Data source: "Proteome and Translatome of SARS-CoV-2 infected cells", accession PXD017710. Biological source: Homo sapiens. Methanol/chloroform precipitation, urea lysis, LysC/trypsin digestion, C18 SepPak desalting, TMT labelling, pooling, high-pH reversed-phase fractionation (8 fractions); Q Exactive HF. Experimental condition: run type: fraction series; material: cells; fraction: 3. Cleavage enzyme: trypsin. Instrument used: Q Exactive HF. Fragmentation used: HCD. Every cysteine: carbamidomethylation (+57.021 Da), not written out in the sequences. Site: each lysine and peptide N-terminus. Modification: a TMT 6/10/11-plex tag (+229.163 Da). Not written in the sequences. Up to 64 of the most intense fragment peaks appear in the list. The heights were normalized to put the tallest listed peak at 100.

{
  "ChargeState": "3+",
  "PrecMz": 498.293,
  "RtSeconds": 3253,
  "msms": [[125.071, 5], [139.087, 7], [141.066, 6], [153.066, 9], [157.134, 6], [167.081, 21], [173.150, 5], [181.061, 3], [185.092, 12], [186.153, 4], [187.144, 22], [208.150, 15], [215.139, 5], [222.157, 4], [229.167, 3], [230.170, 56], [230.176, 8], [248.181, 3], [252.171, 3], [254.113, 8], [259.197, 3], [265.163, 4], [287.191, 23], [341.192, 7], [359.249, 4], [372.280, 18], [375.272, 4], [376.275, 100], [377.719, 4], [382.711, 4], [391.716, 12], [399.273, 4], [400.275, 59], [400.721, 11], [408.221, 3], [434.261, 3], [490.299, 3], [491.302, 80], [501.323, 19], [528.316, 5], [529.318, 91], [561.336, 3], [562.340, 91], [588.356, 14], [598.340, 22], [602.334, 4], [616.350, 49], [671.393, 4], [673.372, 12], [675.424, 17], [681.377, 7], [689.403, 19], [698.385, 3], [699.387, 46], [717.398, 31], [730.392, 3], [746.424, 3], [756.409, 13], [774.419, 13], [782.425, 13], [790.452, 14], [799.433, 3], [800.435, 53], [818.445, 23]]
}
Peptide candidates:
1. GLESTTLADK 99%
PTMs: only the fixed ones | Chemical formula: C59[13C]8H115N13[15N]2O22 | Calculated monoisotopic mass: 1491.8550 Da | Explained intensity: 76% | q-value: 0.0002 | From protein: Cysteine and glycine-rich protein 1 (CSRP1, P21291) | Protein positions: 152-161 | Species: Homo sapiens | Measured neutral mass: 1491.857 Da | Order not fixed by the main ion series: none
Labelled peaks: internal TL-CO = 187.144, internal TL = 215.139, whole tag = 230.170, a1 = 259.197, b1 = 287.191, y1-NH3 = 359.249, a2 = 372.280, y1 = 376.275, b2 = 400.275, y2 = 491.302, a3 = 501.323, b3 = 529.318, y3 = 562.340, a4 = 588.356, b4-H2O = 598.340, b4 = 616.350, y4 = 675.424, a5 = 689.403, b5-H2O = 699.387, b5 = 717.398, a6 = 790.452, b6-H2O = 800.435, b6 = 818.445